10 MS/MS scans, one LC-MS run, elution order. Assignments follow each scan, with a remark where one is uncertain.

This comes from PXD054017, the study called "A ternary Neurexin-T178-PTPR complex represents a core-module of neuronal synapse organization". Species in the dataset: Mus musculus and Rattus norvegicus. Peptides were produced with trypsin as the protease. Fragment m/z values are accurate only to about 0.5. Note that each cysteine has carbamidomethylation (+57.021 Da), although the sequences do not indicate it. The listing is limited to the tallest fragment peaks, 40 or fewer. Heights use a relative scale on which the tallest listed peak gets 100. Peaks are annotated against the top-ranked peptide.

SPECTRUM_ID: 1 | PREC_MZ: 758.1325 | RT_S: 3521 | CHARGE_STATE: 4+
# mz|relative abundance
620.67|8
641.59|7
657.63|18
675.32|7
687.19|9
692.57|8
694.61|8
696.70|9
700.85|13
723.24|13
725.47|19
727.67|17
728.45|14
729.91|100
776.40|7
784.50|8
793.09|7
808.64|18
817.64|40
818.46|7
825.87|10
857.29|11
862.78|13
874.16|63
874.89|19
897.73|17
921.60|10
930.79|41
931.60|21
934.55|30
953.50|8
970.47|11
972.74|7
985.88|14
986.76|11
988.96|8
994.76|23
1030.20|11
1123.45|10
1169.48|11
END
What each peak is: 817.64 -> y13 2+; 874.16 -> y14 2+ +L; 930.79 -> y15 2+ +L; 994.76 -> y16 2+ +Q; 1030.20 -> y17 2+ +A; 687.19 -> y17 3+; 1123.45 -> y18 2+ +W; 825.87 -> y20 3+ +TE; 897.73 -> y22 3+ +SQ; 972.74 -> y24 3+ +PQ; 784.50 -> b7; 970.47 -> b8 +W; 1169.48 -> b10 +AQ; 934.55 -> b16 2+; 953.50 -> b8-NH3
Candidate sequences: {"LPQSQTEWAQLLESQQKYHDTELQK isolated at M+1": "90%"}

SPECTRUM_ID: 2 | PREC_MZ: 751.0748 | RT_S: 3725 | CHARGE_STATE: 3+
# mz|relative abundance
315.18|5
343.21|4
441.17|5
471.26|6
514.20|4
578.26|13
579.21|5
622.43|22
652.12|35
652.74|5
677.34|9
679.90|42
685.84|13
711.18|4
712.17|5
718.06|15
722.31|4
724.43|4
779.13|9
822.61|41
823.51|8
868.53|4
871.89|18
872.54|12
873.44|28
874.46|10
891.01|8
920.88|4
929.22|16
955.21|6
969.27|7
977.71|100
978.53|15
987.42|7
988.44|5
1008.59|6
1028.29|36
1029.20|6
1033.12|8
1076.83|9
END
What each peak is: 315.18 -> y3 +PAK; 471.26 -> y4 +K(+27.99); 622.43 -> y10 2+; 679.90 -> y11 2+ +D; 779.13 -> y13 2+ +VV; 822.61 -> y14 2+ +S; 871.89 -> y15 2+ +V; 929.22 -> y16 2+ +N; 977.71 -> y17 2+ +P; 652.12 -> y17 3+; 1028.29 -> y18 2+ +T; 685.84 -> y18 3+; 1076.83 -> y19 2+ +P; 718.06 -> y19 3+; 1008.59 -> b10; 891.01 -> b16 2+; 677.34 -> b7-H2O
Candidate sequences: {"VPTPNVSVVDLTCRLEK(+27.99)PAK": "50%", "VPTPNVSVVDLT(+27.99)CRLEKPAK": "25%"}
The site of the modification is ambiguous.

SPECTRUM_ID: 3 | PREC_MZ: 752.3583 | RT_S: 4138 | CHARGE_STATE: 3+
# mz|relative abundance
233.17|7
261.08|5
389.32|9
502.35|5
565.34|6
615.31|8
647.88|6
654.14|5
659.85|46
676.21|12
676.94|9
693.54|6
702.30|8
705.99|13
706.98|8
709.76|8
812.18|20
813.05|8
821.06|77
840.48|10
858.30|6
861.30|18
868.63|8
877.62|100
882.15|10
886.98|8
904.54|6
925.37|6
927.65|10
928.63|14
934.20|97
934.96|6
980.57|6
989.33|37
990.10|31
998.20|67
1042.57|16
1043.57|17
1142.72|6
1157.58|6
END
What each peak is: 565.34 -> y4; 693.54 -> y5 +Q; 840.48 -> y6 +F; 1042.57 -> y8 +SD; 1157.58 -> y9 +N(+0.98); 647.88 -> y10 2+ +H; 821.06 -> y13 2+ +CEG; 877.62 -> y14 2+ +L; 934.20 -> y15 2+ +L; 998.20 -> y16 2+ +Q; 261.08 -> b2 +FL; 389.32 -> b3 +Q; 502.35 -> b4 +L; 615.31 -> b5 +L; 904.54 -> b7 +CE; 868.63 -> y14-H2O 2+; 233.17 -> a2; 812.18 -> y13-H2O 2+ or y13-NH3 2+
Candidate sequences: {"FLQLLCEGHN(+0.98)SDFQNYLR": "95%"}

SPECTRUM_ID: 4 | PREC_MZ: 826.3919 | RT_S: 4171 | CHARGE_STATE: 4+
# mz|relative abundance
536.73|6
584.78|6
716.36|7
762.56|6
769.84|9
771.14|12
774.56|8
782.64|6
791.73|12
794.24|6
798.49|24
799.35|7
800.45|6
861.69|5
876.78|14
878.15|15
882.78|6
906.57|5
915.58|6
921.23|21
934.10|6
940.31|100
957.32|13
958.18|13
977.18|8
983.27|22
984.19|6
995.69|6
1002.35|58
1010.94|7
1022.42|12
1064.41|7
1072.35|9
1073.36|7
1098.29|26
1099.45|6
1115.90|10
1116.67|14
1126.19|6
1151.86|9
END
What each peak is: 921.23 -> y7; 957.32 -> y16 2+; 1022.42 -> y17 2+ +E; 1115.90 -> y19 2+ +ST; 1151.86 -> y20 2+ +A; 791.73 -> y21 3+ +A; 536.73 -> b13 2+; 1098.29 -> b23 2+; 983.27 -> b12-H2O; 1072.35 -> b13 or y18 2+; 984.19 -> b12-H2O iso1
Candidate sequences: {"ALHPAAAGVAAAASTEFENAESEADFSIHFN(+0.98)R": "65%", "ALHPAAAGVAAAASTEFEN(+0.98)AESEADFSIHFNR": "5%"}
The site of the modification is ambiguous.

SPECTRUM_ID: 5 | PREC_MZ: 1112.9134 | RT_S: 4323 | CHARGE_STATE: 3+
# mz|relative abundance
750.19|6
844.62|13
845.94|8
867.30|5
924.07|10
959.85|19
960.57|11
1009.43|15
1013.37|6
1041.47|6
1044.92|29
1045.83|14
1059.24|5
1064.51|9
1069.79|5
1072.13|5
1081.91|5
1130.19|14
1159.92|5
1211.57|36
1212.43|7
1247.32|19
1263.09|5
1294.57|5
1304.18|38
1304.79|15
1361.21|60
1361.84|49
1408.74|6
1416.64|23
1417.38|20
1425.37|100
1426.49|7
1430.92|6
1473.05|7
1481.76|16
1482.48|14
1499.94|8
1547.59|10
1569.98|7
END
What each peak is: 1499.94 -> y14; 1009.43 -> y19 2+; 1130.19 -> y22 2+ +AVA; 1211.57 -> y23 2+ +Y; 1304.18 -> y25 2+ +NA; 1361.21 -> y26 2+ +N; 1425.37 -> y27 2+ +Q; 1547.59 -> y29 2+ +MI; 1069.79 -> y10-H2O; 1416.64 -> y27-H2O 2+; 844.62 -> y8 or b8; 1247.32 -> y24 2+ or b24 2+; 1481.76 -> y28 2+ or y14-H2O
Candidate sequences: {"GSVMIQNNAYAVAVANYAPN(+0.98)LSKDPVLSTISK": "45%", "GSVMIQNNAYAVAVAN(+0.98)YAPNLSKDPVLSTISK": "10%"}
The site of the modification is ambiguous.

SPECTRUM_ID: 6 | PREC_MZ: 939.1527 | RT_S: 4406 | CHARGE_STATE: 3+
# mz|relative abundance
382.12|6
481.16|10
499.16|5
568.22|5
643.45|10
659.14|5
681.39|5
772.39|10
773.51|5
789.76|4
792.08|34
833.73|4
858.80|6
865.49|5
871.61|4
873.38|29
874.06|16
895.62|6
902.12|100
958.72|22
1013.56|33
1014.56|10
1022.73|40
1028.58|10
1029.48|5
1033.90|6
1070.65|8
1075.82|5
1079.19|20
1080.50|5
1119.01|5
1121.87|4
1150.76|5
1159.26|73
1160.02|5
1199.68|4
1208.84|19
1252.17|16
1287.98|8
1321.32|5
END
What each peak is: 481.16 -> y4; 1028.58 -> y9; 643.45 -> y12 2+ +ASV; 792.08 -> y15 2+ +PTV; 873.38 -> y16 2+ +Y; 902.12 -> y17 2+ +G; 958.72 -> y18 2+ +I; 1022.73 -> y19 2+ +Q; 1079.19 -> y20 2+ +L; 1159.26 -> y21 2+ +C; 1208.84 -> y22 2+ +V; 1252.17 -> y23 2+ +S; 1287.98 -> y24 2+ +A; 499.16 -> b5; 772.39 -> b7 +CL; 1013.56 -> b9 +QI; 1199.68 -> y22-H2O 2+; 382.12 -> b4-H2O; 773.51 -> b7 iso1; 1014.56 -> b9 iso1; 1029.48 -> y9 iso1
Candidate sequences: {"(+27.99)-NVASVCLQIGYPTVASVPHSIINGYK": "85%"}

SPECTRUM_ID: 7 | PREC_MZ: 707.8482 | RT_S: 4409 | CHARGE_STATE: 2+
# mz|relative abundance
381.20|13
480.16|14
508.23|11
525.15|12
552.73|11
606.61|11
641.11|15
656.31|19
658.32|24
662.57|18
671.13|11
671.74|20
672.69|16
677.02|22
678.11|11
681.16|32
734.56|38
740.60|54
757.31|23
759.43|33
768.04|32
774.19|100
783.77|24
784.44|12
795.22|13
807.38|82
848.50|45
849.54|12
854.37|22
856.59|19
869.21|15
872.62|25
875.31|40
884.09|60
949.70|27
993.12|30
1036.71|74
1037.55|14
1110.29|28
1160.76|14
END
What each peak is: 658.32 -> y5; 759.43 -> y6 +T; 872.62 -> y7 +L; 656.31 -> b5; 757.31 -> b6 +T; 854.37 -> b7 +P; 525.15 -> b4-H2O
Candidate sequences: {"(+27.99)-TYSYLTPDLWK": "30%"}

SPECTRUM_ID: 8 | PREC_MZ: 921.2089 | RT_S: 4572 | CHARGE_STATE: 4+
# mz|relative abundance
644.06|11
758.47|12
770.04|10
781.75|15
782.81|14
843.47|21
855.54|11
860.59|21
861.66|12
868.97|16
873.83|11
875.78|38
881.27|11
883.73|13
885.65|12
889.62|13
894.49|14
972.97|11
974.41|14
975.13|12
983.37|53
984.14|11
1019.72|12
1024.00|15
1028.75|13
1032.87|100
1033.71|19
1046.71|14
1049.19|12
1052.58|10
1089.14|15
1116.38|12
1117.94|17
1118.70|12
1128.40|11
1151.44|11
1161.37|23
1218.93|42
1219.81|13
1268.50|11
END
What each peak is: 883.73 -> y7; 781.75 -> y13 2+; 875.78 -> y15 2+ +ST; 983.37 -> y17 2+ +Q(+0.98)S; 1032.87 -> y18 2+ +V; 1218.93 -> y22 2+; 860.59 -> b7; 1028.75 -> b9-NH3; 861.66 -> b7 iso1
Candidate sequences: {"LNQYDLLGQTVDSGIVQ(+0.98)SSTGEYVVMTTHFHLK": "40%", "LN(+0.98)QYDLLGQTVDSGIVQSSTGEYVVMTTHFHLK": "5%"}
The site of the modification is ambiguous.

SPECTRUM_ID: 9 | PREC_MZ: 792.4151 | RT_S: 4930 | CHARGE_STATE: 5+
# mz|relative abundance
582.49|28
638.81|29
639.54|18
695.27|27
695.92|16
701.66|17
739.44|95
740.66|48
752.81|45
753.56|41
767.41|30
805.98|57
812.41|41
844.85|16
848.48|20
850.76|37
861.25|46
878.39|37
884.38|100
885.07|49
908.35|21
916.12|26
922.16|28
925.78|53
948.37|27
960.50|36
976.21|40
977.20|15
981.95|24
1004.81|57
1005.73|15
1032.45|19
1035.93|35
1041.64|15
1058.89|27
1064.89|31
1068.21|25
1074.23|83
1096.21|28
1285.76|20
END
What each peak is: 701.66 -> y6; 848.48 -> y7 +F; 582.49 -> y10 2+ +SDI; 638.81 -> y11 2+ +L; 861.25 -> y15 2+; 925.78 -> y16 2+ +E; 976.21 -> y17 2+ +T; 812.41 -> y21 3+; 850.76 -> y22 3+ +D; 884.38 -> y23 3+ +T; 922.16 -> y24 3+ +L; 960.50 -> y25 3+ +D; 1064.89 -> y28 3+ +PSE; 767.41 -> b7; 948.37 -> b17 2+; 1004.81 -> b18 2+ +L; 1032.45 -> y18 2+ or y27 3+
Candidate sequences: {"(+27.99)-KPLESALPSEDLTDLKELTEESDLLSDIFGLDLKR": "55%", "KPLESALPS(+27.99)EDLTDLKELTEESDLLSDIFGLDLKR": "10%", "KPLESALPSEDLTDLK(+27.99)ELTEESDLLSDIFGLDLKR": "5%", "KPLES(+27.99)ALPSEDLTDLKELTEESDLLSDIFGLDLKR": "5%"}
The site of the modification is ambiguous.

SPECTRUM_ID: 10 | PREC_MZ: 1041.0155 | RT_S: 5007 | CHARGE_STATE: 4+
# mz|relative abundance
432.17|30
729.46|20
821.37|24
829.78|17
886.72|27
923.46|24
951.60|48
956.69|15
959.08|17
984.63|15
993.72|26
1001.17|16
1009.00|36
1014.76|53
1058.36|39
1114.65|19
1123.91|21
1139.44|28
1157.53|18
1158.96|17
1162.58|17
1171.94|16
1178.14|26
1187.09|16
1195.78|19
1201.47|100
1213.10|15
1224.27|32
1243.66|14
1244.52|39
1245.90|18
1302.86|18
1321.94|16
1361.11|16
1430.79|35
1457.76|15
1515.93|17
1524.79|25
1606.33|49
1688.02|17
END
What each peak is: 951.60 -> y8; 1114.65 -> y9 +Y; 1302.86 -> y11 +ST; 1139.44 -> y20 2+; 1195.78 -> y21 2+ +L; 729.46 -> b7; 886.72 -> b18 2+; 993.72 -> b20 2+ +LT; 1123.91 -> b22 2+ +FI; 984.63 -> b20-H2O 2+; 1058.36 -> b21-H2O 2+
Candidate sequences: {"NNSNGLEIGCVVDAASGLLTFIAN(+0.98)GKELSTYYQVEPSTK": "65%"}